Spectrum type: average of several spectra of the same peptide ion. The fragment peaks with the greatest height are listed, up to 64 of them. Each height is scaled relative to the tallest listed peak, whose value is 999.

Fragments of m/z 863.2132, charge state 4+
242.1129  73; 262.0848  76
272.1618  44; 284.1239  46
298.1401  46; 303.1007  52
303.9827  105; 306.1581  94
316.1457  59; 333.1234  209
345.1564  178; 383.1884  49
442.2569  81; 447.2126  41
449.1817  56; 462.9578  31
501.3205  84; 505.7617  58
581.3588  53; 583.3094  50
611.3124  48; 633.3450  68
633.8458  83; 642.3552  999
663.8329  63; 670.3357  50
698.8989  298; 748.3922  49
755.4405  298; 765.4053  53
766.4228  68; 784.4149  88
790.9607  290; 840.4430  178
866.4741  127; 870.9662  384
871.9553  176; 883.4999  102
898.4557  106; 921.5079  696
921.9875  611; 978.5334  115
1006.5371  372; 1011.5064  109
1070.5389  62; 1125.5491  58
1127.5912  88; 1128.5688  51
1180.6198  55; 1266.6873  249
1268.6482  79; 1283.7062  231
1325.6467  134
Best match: LSDPEKLLGGAEDLGITC[Carbamidomethyl]ALIPTTTPGVEIGRR
Probability: 90%
PTMs: carbamidomethylation on C18
Bond coverage: 14 of 32
Protein match: Acyl-coenzyme A dehydrogenase (fadE, Q47146)
Protein positions: 295-327
Protein's organism: Escherichia coli
Labelled peaks: 501.3205 -> y4, 883.4999 -> y8, 442.2569 -> y8(2+), 1283.7062 -> y12, 642.3552 -> y12(2+), 698.8989 -> y13(2+), 755.4405 -> y14(2+), 790.9607 -> y15(2+), 870.9662 -> y16(2+), 921.5079 -> y17(2+), 1006.5371 -> y19(2+), 784.4149 -> y30(4+), 316.1457 -> b3, 670.3357 -> b6, 505.7617 -> b10(2+), 1325.6467 -> b13, 748.3922 -> b15(2+), 866.4741 -> y8-NH3, 1266.6873 -> y12-NH3, 633.3450 -> y12-H2O(2+), 633.8458 -> y12-NH3(2+), 1268.6482 -> y25-H2O(2+), 298.1401 -> b3-H2O, 765.4053 -> b7-H2O, 262.0848 -> internal-TC[Carbamidomethyl], 272.1618 -> internal-GIT, 333.1234 -> internal-TC[Carbamidomethyl]A, 345.1564 -> internal-C[Carbamidomethyl]AL, 383.1884 -> internal-PGVE, 581.3588 -> internal-PEKLL

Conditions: Source organism: Escherichia coli. Dissociation method: HCD.